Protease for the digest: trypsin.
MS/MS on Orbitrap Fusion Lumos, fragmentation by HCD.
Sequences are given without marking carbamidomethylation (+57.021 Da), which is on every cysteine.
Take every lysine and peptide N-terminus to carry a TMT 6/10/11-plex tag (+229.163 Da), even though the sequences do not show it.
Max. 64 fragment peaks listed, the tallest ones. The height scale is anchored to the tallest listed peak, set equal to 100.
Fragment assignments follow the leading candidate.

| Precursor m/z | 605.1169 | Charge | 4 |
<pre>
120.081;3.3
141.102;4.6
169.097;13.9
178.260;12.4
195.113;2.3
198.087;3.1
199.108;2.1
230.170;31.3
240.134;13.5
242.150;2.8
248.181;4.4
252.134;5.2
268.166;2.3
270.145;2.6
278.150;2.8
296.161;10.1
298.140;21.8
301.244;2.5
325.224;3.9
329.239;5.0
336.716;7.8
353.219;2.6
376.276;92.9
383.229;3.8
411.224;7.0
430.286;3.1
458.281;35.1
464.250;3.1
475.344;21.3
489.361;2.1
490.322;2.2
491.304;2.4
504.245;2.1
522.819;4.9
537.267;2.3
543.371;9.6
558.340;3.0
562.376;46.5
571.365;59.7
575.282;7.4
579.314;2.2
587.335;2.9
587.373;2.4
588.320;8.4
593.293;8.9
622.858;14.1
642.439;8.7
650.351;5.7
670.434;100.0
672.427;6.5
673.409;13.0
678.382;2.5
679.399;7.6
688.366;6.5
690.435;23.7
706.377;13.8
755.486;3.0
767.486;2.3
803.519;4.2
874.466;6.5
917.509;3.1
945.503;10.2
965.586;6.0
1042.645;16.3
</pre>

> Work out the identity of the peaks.
b4 670.434, y1 376.276, b3 571.365, y3 562.376, b2 458.281, tag ion 230.170, y4 690.435, PAE internal 298.140, y2 475.344, y8 1042.645, PA internal 169.097, PAA internal 240.134, y4-NH3 673.409, PPT internal 296.161, a3 543.371, PPTPAE internal 593.293, a4 642.439, y4-H2O^2 336.716, PAEI internal 411.224, y4-H2O 672.427, b7 965.586, TPA-H2O internal 252.134, b1 329.239, PA-CO internal 141.102, y5 803.519, a2 430.286, PPTPA internal 464.250, PPT-H2O internal 278.150, IQ internal 242.150, IPAA internal 353.219, TPA internal 270.145, a1 301.244, PP internal 195.113, b5 767.486, PAEIPA internal 579.314, PT internal 199.108

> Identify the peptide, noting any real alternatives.
VELVPPTPAEIPAAIQSVK
Match probability: 99%

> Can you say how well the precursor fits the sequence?
The calculated m/z comes out at 605.1159, for an error of +1.6 ppm.

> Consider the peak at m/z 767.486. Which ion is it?
mz=767.486; ion=b5; description=the first 5 residues (VELVP), charge 1+

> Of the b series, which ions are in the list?
b1, b2, b3, b4, b5 and b7.